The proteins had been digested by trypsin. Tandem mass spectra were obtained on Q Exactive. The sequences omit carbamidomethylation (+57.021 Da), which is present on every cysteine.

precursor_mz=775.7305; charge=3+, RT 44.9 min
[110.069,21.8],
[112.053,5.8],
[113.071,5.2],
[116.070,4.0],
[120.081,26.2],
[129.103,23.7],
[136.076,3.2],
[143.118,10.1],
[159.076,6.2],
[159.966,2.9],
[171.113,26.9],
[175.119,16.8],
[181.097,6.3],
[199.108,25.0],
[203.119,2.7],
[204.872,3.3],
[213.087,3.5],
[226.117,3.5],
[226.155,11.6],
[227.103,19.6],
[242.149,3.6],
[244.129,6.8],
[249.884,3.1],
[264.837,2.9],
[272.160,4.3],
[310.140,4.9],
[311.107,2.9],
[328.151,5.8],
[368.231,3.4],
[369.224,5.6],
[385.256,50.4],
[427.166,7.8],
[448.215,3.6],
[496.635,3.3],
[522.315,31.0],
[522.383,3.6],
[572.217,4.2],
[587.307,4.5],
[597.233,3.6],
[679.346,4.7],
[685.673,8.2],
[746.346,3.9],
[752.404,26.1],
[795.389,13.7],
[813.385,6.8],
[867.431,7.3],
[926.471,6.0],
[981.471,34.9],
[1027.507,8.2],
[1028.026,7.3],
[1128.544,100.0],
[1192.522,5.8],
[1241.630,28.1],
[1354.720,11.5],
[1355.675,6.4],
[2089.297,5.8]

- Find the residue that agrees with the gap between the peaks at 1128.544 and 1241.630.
  A difference of 113.086 is observed; it matches leucine or isoleucine (L/I), residue mass 113.084.

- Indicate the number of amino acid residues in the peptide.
  It contains 20 residues.

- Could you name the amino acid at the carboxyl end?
  Arginine [R].

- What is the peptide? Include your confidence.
  1. LGTPETEDKLIFNDTEHPLR | 99%

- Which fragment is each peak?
  110.069  imm H
120.081  imm F
143.118  a2
159.076  internal GT
171.113  b2
175.119  y1
181.097  internal TP-H2O
199.108  internal TP
227.103  internal PE
244.129  internal DK
272.160  b3
310.140  internal TPE-H2O
328.151  internal TPE
368.231  y3-NH3
385.256  y3
522.315  y4
572.217  internal PETED
752.404  y6
867.431  y7
981.471  y8
1027.507  y17++
1128.544  y9
1241.630  y10
1354.720  y11

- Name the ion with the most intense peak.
  m/z 1128.544 is y9: the last 9 residues (FNDTEHPLR), charge 1+.

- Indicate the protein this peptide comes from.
  prolyl oligopeptidase (TPE_0822, S5ZYW0, Treponema pedis), residues 207 to 226.

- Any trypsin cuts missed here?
  The count is 1, after K9.